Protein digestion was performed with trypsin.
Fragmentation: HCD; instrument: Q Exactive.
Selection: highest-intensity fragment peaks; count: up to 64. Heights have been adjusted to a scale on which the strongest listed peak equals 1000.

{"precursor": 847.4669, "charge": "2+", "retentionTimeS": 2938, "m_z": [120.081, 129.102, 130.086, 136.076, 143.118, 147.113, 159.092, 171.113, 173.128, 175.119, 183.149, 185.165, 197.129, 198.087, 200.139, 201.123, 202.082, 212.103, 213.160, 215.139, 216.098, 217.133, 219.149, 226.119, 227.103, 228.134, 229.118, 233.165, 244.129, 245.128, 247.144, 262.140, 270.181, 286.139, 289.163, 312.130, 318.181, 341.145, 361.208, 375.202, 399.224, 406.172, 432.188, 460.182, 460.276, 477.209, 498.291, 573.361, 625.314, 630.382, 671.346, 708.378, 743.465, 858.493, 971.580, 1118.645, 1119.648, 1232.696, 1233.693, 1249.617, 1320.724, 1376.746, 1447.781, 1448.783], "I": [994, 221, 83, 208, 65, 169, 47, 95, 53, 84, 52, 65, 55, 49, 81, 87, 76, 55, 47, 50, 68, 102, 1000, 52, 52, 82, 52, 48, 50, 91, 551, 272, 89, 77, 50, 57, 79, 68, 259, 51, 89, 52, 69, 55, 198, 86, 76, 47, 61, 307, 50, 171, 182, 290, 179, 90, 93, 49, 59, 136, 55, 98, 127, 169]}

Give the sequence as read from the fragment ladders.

A precursor at m/z 847.4669 with charge 2+ means a neutral mass of 1692.919 Da.

Beginning at water plus a proton (19.018), read the y ions from the C-terminus:
y1 147.113: +128.095 = K
y2 262.140: +115.027 = D
y3 361.208: +99.068 = V
y4 460.276: +99.068 = V
y5 573.361: +113.085 = L/I
y6 630.382: +57.021 = G
y7 743.465: +113.083 = L/I
y8 858.493: +115.028 = D
y9 971.580: +113.087 = L/I
y10 1118.645: +147.065 = F
y11 1232.696: +114.051 = N
y13 1376.746: +144.050 = a gap that could be G + S
y14 1447.781: +71.035 = A
Gap from the last y ion to MH+: 246.15 = a gap that could be F + V

Reading from the N-terminal end, the b series starts at a proton (1.007):
b2 247.144: +246.137 = a gap that could be F + V
b3 318.181: +71.037 = A
b4 375.202: +57.021 = G

b 375.202 plus y 1232.696 differs from the neutral mass plus two protons by 87.04 = S

What the steps support is <gap 246.137>AGSNFLDLGLVVDK; they leave the rest open. Any L could be I.

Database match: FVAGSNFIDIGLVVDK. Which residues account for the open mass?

The gap of 246.137 is FV, calculated 246.137.
Calculated mass 1692.909 Da; observed 1692.919 Da.

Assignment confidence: highly likely, 90%
Peak identities:
a2: 219.149
imm F: 120.081
b2: 247.144
y6: 630.382
y8: 858.493
y2: 262.140
y3: 361.208
y1-18: 129.102
y4: 460.276
y7: 743.465
y9: 971.580
y14 iso1: 1448.783
y1: 147.113
y14: 1447.781
y13: 1376.746
VA internal: 171.113
y10 iso1: 1119.648
y10: 1118.645
GLV internal: 270.181
IDIG internal: 399.224
ID-28 internal: 201.123
y1-17: 130.086
VAG internal: 228.134
b3: 318.181
DIG internal: 286.139
SN internal: 202.082
AGS internal: 216.098
VA-28 internal: 143.118
LV-28 internal: 185.165
y11 iso1: 1233.693
ID internal: 229.118
GSNF internal: 406.172
b4: 375.202
y2-18: 244.129
y11: 1232.696
AGS-18 internal: 198.087
LV internal: 213.160
y5: 573.361